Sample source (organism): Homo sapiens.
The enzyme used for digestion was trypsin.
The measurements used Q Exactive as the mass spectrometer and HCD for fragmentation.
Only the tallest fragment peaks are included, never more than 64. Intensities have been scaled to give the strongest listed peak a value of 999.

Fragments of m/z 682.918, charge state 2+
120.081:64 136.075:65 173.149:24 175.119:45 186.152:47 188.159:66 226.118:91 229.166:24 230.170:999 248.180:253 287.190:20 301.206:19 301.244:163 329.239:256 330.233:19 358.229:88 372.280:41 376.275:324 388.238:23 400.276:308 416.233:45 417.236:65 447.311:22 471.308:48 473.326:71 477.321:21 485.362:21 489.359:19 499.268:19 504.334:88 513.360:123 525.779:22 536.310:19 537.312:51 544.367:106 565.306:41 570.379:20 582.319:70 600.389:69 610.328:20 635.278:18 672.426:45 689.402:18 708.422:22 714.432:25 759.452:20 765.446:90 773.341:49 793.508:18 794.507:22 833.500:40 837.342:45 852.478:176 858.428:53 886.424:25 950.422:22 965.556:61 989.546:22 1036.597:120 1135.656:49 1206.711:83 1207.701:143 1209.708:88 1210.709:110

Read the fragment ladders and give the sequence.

Neutral precursor mass: 1363.821 Da, from m/z 682.918 at charge 2+.

y series from the C-terminal end, starting value H2O + H+ (19.018):
y1 376.275: +357.257 = K(+229.16)
y2 504.334: +128.059 = Q
y4 708.422: +204.088 = tentatively F + G, order unknown
y5 765.446: +57.024 = G
y6 852.478: +87.032 = S
y7 965.556: +113.078 = L/I
y8 1036.597: +71.041 = A
Intact peptide (MH+) less the final y ion: 328.23 = V with the terminal +229.16

The b ions, taken from the N-terminus, build up from a proton (1.007):
b1 329.239: +328.232 = V with the terminal +229.16
b2 400.276: +71.037 = A
b3 513.360: +113.084 = L/I
b4 600.389: +87.029 = S
b(n) 714.432: +114.043 = perhaps N, or G + G
Delta (MH+ - H2O - last b): 632.39 = an unassigned stretch

Across the two ladders, b 714.432 to the complement of y 708.422: 57.02 = G
Across the two ladders, b 714.432 to the complement of y 504.334: 147.07 = F

The spectrum is assigned to [+229.1629]-VAISGGFQK[+229.1629], calculated mass 1363.823 Da. Caveat: nothing in these steps tells L from I.

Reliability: confident
Matched peaks:
  120.081 immonium F
  230.170 cleaved tag
  301.244 a1+
  329.239 b1+
  372.280 a2+
  376.275 y1+
  400.276 b2+
  485.362 a3+
  504.334 y2+
  513.360 b3+
  600.389 b4+
  708.422 y4+
  714.432 b6+
  765.446 y5+
  852.478 y6+
  965.556 y7+
  1036.597 y8+